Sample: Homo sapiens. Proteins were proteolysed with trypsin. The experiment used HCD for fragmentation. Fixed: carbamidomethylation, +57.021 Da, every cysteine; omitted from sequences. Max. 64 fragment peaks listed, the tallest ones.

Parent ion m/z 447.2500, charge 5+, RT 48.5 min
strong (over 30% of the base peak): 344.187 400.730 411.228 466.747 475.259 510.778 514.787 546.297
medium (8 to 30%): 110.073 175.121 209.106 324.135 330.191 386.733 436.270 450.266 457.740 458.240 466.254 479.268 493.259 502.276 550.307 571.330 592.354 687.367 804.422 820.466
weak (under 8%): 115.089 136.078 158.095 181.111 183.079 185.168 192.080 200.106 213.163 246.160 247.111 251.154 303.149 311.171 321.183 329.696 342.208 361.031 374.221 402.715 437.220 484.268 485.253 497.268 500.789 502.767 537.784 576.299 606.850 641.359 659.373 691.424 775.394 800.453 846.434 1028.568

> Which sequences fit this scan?
AHDILHLVELAAQYRQQAR
Reliability: confident

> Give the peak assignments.
110.073 = immonium H; 136.078 = immonium Y; 158.095 = y1-NH3; 175.121 = y1; 181.111 = a2; 185.168 = internal-LV-CO; 200.106 = internal-AQ; 209.106 = b2; 213.163 = internal-LV; 246.160 = y2; 251.154 = internal-LH; 321.183 = y5-NH3++; 324.135 = b3; 329.696 = y5++; 342.208 = internal-DIL; 344.187 = b6++; 374.221 = y3; 400.730 = b7++; 402.715 = y6-NH3++; 411.228 = y6++; 437.220 = b4; 450.266 = b8++; 466.747 = y7-NH3++; 475.259 = y7++; 479.268 = internal-HDIL; 484.268 = y4-H2O; 485.253 = y4-NH3; 502.276 = y4; 510.778 = y8++; 514.787 = b9++; 537.784 = y9-NH3++; 546.297 = y9++; 550.307 = b5; 571.330 = b10++; 576.299 = internal-QYRQ; 606.850 = b11++; 641.359 = y5-NH3; 659.373 = a6; 687.367 = b6; 800.453 = b7; 804.422 = y6-NH3; 1028.568 = b9